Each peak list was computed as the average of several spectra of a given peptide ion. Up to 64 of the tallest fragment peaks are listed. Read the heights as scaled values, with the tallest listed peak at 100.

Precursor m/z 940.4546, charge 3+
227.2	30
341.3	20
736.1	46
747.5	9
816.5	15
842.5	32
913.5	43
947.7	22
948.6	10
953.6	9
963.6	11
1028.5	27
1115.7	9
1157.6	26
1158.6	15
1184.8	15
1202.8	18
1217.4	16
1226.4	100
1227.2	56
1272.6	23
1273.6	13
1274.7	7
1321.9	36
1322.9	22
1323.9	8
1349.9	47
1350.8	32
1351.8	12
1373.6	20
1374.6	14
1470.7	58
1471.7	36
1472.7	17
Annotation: 341.3 = a4+ | 736.1 = y12++ | 816.5 = b8-H2O+ | 842.5 = y6+ | 913.5 = y7+ | 947.7 = b9+ | 948.6 = b9+ M+1 | 1028.5 = y8+ | 1115.7 = b11+ | 1157.6 = y9+ | 1158.6 = y9+ M+1 | 1184.8 = b12-H2O+ | 1202.8 = b12+ | 1217.4 = y21-H2O++ | 1226.4 = y21++ | 1272.6 = y10+ | 1273.6 = y10+ M+1 | 1349.9 = b13+ | 1350.8 = b13+ M+1 | 1373.6 = y11+ | 1374.6 = y11+ M+1 | 1470.7 = y12+ | 1471.7 = y12+ M+1
Possible peptides: {"VGVIPDRPLPASFPTDEDAFC[Carbamidomethyl]SC[Carbamidomethyl]LR": "99%"}
Modified residues: carbamidomethylation on C21 and carbamidomethylation on C23
Molecular formula: C123H191N33O39S2
Theoretical neutral mass: 2818.3418 Da
Explained intensity: 75%
Bonds covered: 11 of 24

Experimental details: The sample was obtained from Zea mays. Fragmentation by HCD. MS2 resolution: low (0.5 m/z tolerance).